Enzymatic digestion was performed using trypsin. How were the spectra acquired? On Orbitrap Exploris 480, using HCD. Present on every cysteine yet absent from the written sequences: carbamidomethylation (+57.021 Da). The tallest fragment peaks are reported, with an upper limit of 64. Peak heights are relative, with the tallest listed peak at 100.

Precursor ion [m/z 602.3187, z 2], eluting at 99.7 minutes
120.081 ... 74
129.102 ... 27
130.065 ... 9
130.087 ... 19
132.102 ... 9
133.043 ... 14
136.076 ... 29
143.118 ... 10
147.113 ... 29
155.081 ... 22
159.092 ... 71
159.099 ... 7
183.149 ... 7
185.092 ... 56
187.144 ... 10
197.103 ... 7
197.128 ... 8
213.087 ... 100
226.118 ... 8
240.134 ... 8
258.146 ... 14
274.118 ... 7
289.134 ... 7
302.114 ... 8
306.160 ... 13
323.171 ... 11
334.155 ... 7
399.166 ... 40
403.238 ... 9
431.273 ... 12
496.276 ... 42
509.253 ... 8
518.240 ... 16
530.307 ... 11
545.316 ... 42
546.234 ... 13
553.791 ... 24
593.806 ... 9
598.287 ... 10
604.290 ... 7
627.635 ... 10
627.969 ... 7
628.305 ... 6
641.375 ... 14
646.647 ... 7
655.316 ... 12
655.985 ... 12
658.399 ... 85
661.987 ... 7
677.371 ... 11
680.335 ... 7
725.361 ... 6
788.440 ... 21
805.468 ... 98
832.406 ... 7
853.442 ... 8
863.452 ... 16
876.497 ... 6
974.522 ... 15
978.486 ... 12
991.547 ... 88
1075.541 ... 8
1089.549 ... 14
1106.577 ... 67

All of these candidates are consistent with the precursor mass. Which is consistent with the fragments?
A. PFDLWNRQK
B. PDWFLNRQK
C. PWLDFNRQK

B

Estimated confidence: 99%
What each peak is: 120.081 -> imm F; 129.102 -> y1-H2O+; 130.087 -> y1-NH3+; 147.113 -> y1+; 159.092 -> imm W; 185.092 -> a2+; 213.087 -> b2+; 258.146 -> y2-NH3+; 274.118 -> internal-DW-CO; 302.114 -> internal-DW; 306.160 -> internal-WF-CO; 334.155 -> internal-WF; 399.166 -> b3+; 403.238 -> y6++; 431.273 -> y3+; 496.276 -> y7++; 518.240 -> a4+; 545.316 -> y4+; 546.234 -> b4+; 553.791 -> y8++; 593.806 -> p-NH3++; 641.375 -> y5-NH3+; 658.399 -> y5+; 788.440 -> y6-NH3+; 805.468 -> y6+; 974.522 -> y7-NH3+; 991.547 -> y7+; 1089.549 -> y8-NH3+; 1106.577 -> y8+